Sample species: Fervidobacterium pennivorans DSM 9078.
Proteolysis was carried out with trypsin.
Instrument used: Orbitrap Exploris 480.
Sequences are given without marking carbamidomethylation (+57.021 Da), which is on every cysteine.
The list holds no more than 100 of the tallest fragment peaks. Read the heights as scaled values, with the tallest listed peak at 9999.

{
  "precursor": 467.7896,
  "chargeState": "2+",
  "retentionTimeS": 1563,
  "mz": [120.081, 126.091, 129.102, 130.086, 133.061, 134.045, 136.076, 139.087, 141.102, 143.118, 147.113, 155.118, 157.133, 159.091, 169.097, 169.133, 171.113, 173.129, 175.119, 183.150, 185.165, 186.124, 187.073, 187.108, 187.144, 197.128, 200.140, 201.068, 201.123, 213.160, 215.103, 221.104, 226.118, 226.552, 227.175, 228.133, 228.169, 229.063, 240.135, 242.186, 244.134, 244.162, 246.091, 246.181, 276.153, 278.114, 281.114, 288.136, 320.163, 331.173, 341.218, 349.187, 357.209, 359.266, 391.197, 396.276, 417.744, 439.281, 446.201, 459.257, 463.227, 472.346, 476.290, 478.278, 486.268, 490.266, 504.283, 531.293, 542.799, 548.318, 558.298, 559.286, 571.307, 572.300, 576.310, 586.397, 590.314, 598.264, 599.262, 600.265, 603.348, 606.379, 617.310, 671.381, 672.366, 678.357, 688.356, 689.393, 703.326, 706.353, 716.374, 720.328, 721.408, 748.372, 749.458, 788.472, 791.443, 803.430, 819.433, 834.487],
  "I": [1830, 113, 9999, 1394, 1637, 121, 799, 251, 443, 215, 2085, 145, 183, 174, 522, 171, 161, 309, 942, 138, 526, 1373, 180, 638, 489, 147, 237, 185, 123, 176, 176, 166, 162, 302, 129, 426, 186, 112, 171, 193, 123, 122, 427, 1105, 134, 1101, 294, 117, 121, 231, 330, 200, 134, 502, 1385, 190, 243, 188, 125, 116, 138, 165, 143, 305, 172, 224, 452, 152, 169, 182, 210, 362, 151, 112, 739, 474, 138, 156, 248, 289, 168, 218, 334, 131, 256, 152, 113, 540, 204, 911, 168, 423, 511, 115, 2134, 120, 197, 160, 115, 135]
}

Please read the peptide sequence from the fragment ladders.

Precursor m/z 467.7896 at 2+ works out to 933.565 Da neutral mass.

y series from the C-terminal end, starting value H2O + H+ (19.018):
y1 147.113: +128.095 = K
y2 246.181: +99.068 = V
y3 359.266: +113.085 = L/I
y4 472.346: +113.080 = L/I
y5 586.397: +114.051 = N
y6 749.458: +163.061 = Y
How far from the last y ion to MH+? 185.11 = a gap, perhaps G + K

b ladder (N-terminus first), start = proton (1.007):
b2 186.124: +185.117 = a gap, perhaps G + K
b3 349.187: +163.063 = Y
b4 463.227: +114.040 = N
b5 576.310: +113.083 = L/I
b6 689.393: +113.083 = L/I
b7 788.472: +99.079 = V
Going from the last b ion to the whole peptide (MH+ minus water): 128.09 = K

Combined: <gap 185.117>YNLLVK. These steps give only the mass of each gap. Mass does not tell L from I, so L stands for either.

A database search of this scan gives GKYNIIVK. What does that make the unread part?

GK accounts for the 185.117 gap (calc. 185.116).
The whole peptide comes to 933.565 Da, against 933.565 measured.

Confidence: 99%
Annotated peaks: {"y1-H2O": 129.102, "y6": 749.458, "y1": 147.113, "y1-NH3": 130.086, "int YNI": 391.197, "b2": 186.124, "y2": 246.181, "immonium Y": 136.076, "b5": 576.310, "b6": 689.393, "b2-NH3": 169.097, "y3": 359.266, "y5": 586.397, "int YNII": 504.283, "b5-NH3": 559.286, "int NII": 341.218, "b6-NH3": 672.366, "b3-H2O": 331.173, "b5-H2O": 558.298, "b3": 349.187, "y7²⁺": 439.281, "y4-NH3²⁺": 228.169, "a5": 548.318, "y4": 472.346, "b4": 463.227, "b6-H2O": 671.381, "b4-NH3": 446.201, "b7": 788.472}